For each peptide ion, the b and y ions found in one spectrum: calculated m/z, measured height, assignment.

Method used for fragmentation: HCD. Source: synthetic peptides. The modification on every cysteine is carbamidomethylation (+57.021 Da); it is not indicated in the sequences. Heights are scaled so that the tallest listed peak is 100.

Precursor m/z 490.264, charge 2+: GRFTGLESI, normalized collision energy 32
132.102	51	y1
214.130	5	b2
219.134	73	y2
316.679	2	b6^2
361.198	2	b3
381.201	1	b7^2
424.717	2	b8^2
462.246	5	b4
518.282	1	y5
519.267	28	b5
632.352	61	b6
761.394	100	b7
848.426	29	b8

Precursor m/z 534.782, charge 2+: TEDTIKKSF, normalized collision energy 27
166.086	13	y1
231.098	73	b2
253.118	27	y2
346.124	27	b3
381.213	20	y3
419.737	53	y7^2
447.172	20	b4
452.243	33	b8^2
484.258	33	y8^2
509.308	33	y4
560.256	7	b5
622.392	20	y5
723.440	33	y6
816.446	27	b7
838.467	100	y7
903.478	13	b8
967.509	7	y8

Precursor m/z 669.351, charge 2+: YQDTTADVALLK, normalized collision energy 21
147.113	4	y1
260.197	5	y2
292.129	70	b2
373.281	3	y3
407.156	16	b3
444.318	5	y4
508.204	8	b4
543.386	4	y5
587.819	14	y11^2
609.251	4	b5
658.413	8	y6
680.289	2	b6
729.451	15	y7
795.316	2	b7
830.498	18	y8
894.384	1	b8
931.546	18	y9
965.421	2	b9
1046.573	100	y10
1078.505	2	b10
1174.631	2	y11
1191.589	2	b11

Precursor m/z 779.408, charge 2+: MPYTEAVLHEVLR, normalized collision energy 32
175.119	18	y1
229.101	20	b2
288.203	8	y2
383.732	2	y6^2
387.271	17	y3
392.164	50	b3
433.266	2	y7^2
468.785	6	y8^2
493.212	13	b4
516.314	23	y4
533.306	4	y9^2
583.830	24	y10^2
622.254	10	b5
653.373	71	y5
665.362	25	y11^2
693.291	12	b6
713.888	98	y12^2
766.457	89	y6
792.360	7	b7
865.525	62	y7
905.444	3	b8
936.562	85	y8
1042.503	4	b9
1065.605	66	y9
1166.653	100	y10
1171.545	4	b10
1270.614	3	b11
1329.716	66	y11
1383.698	2	b12
1426.769	20	y12

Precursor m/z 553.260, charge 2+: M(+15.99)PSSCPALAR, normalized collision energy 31
175.119	10	y1
245.095	29	b2
246.156	13	y2
264.169	11	y5^2
332.127	5	b3
344.184	7	y6^2
359.240	8	y3
419.159	2	b4
430.277	7	y4
479.742	32	y9^2
527.330	100	y5
579.190	2	b5
687.361	28	y6
774.393	48	y7
861.425	63	y8
958.477	38	y9

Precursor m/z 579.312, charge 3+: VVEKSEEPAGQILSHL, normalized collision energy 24
132.102	77	y1
199.144	49	b2
269.161	17	y2
291.684	10	y5^2
328.187	4	b3
355.713	4	y6^2
356.193	38	y3
384.224	13	y7^2
401.203	13	b7^2
449.729	45	b8^2
468.269	100	y9^2
469.277	96	y4
485.248	21	b9^2
577.788	25	b11^2
582.361	78	y5
634.330	14	b12^2
704.875	17	y13^2
710.420	15	y6
767.441	72	y7
769.396	58	y14^2
801.399	80	b7
802.918	11	b15^2
818.931	19	y15^2
838.478	17	y8
935.531	21	y9
969.489	23	b9
1026.510	14	b10
1154.569	18	b11

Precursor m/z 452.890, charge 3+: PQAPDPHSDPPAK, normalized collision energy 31
147.113	11	y1
218.150	4	y2
226.119	40	b2
297.156	34	b3
315.203	11	y3
376.190	12	y7^2
412.255	100	y4
424.717	22	y8^2
473.207	3	b9^2
509.235	27	b5
566.275	1	y11^2
606.288	2	b6
614.314	11	y6
751.373	5	y7
848.426	2	y8

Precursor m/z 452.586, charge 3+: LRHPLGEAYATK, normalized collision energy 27
147.113	14	y1
204.129	8	b3^2
248.160	15	y2
252.656	9	b4^2
270.192	19	b2
309.198	19	b5^2
319.198	12	y3
337.708	8	b6^2
402.230	20	b7^2
407.251	100	b3
437.748	33	b8^2
475.253	56	y9^2
482.261	11	y4
504.304	4	b4
519.280	18	b9^2
543.783	2	y10^2
553.298	15	y5
554.799	14	b10^2
605.322	3	b11^2
617.388	4	b5
621.833	2	y11^2
674.410	2	b6
682.341	6	y6
739.362	79	y7
803.452	3	b7
852.446	12	y8
874.489	7	b8
949.499	3	y9
1037.553	2	b9
1108.590	2	b10

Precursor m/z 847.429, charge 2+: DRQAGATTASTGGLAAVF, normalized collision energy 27
166.086	11	y1
265.155	24	y2
272.135	2	b2
336.192	3	y3
400.194	2	b3
407.229	4	y4
471.231	11	b4
528.253	5	b5
559.265	4	b12^2
587.776	63	b13^2
599.290	17	b6
644.318	72	b14^2
679.837	100	b15^2
700.337	14	b7
715.355	60	b16^2
764.889	9	b17^2
801.385	14	b8
872.422	37	b9
959.454	16	b10
1060.502	11	b11
1117.523	7	b12
1174.545	30	b13
1287.629	11	b14
1358.666	11	b15
1429.703	13	b16